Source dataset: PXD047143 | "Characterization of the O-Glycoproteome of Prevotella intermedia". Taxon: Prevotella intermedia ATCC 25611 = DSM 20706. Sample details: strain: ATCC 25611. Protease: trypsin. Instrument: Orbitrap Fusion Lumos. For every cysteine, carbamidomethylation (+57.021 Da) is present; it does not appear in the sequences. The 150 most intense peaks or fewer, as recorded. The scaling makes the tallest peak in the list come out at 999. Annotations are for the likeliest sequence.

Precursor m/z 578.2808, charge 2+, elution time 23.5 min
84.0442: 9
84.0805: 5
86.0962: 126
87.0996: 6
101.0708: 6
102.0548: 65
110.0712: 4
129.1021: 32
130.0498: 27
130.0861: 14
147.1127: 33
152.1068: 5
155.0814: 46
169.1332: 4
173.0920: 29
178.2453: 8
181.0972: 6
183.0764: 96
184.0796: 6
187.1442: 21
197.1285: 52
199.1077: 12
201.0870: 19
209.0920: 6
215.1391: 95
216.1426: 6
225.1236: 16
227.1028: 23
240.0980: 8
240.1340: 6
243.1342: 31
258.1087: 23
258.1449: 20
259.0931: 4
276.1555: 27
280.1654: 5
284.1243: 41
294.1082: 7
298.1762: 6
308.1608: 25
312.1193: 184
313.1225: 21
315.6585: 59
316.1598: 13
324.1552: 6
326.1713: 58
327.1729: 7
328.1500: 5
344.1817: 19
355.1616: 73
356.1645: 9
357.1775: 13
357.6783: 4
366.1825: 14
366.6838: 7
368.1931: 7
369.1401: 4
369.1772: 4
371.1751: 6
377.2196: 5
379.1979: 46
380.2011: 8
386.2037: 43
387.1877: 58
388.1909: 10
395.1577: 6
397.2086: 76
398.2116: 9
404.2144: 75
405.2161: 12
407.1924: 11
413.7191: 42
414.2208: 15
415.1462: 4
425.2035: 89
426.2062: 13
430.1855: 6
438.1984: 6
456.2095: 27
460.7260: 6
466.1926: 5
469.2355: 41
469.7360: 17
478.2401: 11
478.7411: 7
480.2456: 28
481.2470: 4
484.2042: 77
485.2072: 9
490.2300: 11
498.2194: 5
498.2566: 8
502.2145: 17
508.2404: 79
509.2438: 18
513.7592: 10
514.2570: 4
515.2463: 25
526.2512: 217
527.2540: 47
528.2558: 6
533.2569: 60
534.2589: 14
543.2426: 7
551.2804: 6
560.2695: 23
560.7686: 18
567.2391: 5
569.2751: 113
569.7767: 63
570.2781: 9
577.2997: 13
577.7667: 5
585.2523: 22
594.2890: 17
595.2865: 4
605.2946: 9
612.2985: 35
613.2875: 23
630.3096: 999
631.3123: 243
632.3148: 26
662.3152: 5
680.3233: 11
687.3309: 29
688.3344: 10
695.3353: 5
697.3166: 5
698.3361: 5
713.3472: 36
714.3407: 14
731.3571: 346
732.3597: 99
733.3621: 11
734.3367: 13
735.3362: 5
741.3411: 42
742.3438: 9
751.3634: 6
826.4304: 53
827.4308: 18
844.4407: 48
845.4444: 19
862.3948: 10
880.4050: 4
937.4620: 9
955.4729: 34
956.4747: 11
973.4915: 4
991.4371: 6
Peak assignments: 630.31 -> y5 | 731.36 -> y6 | 631.31 -> y5 M+1 | 526.25 -> b5 | 312.12 -> b3 | 86.10 -> immonium L/I | 569.28 -> p-H2O²⁺ | 732.36 -> y6 M+1 | 183.08 -> b2-H2O | 215.14 -> internal LT | 425.20 -> b4 | 508.24 -> b5-H2O | 484.20 -> internal PEQE | 397.21 -> a4 | 404.21 -> y3 | 355.16 -> internal PEQ | 102.05 -> a1 | 569.78 -> p-H2O²⁺ M+1 | 533.26 -> y4 | 315.66 -> y5²⁺ | 326.17 -> internal E[-18.0106]LT | 387.19 -> y3-NH3 | 826.43 -> y7-H2O | 197.13 -> internal E[-18.0106]L-CO | 844.44 -> y7 | 527.25 -> b5 M+1 | 386.20 -> y3-H2O | 413.72 -> y7-H2O²⁺ | 469.24 -> y8-H2O²⁺ | 284.12 -> a3 | 713.35 -> y6-H2O | 612.30 -> y5-H2O | 955.47 -> y8 | 147.11 -> y1 | 129.10 -> y1-H2O | 173.09 -> a2 | 276.16 -> y2 | 456.21 -> internal TPEQ | 632.31 -> y5 M+2 | 515.25 -> y4-H2O | 308.16 -> internal E[-18.0106]LT-H2O | 227.10 -> internal PE | 258.11 -> internal EQ | 613.29 -> y5-NH3 | 187.14 -> internal LT-CO | 313.12 -> b3 M+1 | 258.14 -> y2-H2O | 201.09 -> b2 | 845.44 -> y7 M+1 | 827.43 -> y7-H2O M+1 | 509.24 -> b5-H2O M+1 | 469.74 -> y8-H2O²⁺ M+1 | 225.12 -> internal E[-18.0106]L | 414.22 -> y7-H2O²⁺ M+1 | 130.09 -> y1-NH3 | 534.26 -> y4 M+1 | 366.18 -> y6²⁺ | 426.21 -> b4 M+1 | 316.16 -> y5²⁺ M+1 | 357.18 -> y6-H2O²⁺ | 734.34 -> b7-H2O | 199.11 -> internal TP | 405.22 -> y3 M+1 | 407.19 -> b4-H2O | 956.47 -> y8 M+1 | 478.24 -> y8²⁺ | 733.36 -> y6 M+2 | 513.76 -> y9²⁺ | 388.19 -> y3-NH3 M+1 | 862.39 -> b8-H2O | 485.21 -> internal PEQE M+1 | 937.46 -> y8-H2O | 84.04 -> immonium E-H2O | 570.28 -> p-H2O²⁺ M+2 | 605.29 -> b6-H2O | 398.21 -> a4 M+1 | 356.16 -> internal PEQ M+1 | 498.26 -> a5 | 240.10 -> internal EQ-H2O | 366.68 -> y6²⁺ M+1 | 327.17 -> internal E[-18.0106]LT M+1 | 294.11 -> b3-H2O | 478.74 -> y8²⁺ M+1 | 101.07 -> immonium Q | 991.44 -> b9-H2O | 216.14 -> internal LT M+1 | 528.26 -> b5 M+2 | 87.10 -> immonium L/I M+1 | 184.08 -> b2-H2O M+1 | 181.10 -> internal TP-H2O | 209.09 -> internal PE-H2O | 84.08 -> immonium K-NH3 | 735.34 -> b7-H2O M+1 | 328.15 -> internal TPE | 514.26 -> y9²⁺ M+1 | 357.68 -> y6-H2O²⁺ M+1 | 880.41 -> b8
Putative peptide: EAE[-18.0106]LTPEQEK, 0.90
Modifications: dehydration on E3; Chemical formula: C49H78N12O20; Matched intensity: 88%; Bond coverage: 9 of 9; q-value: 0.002; Observed mass: 1154.547 Da; Order not shown by the fragments: none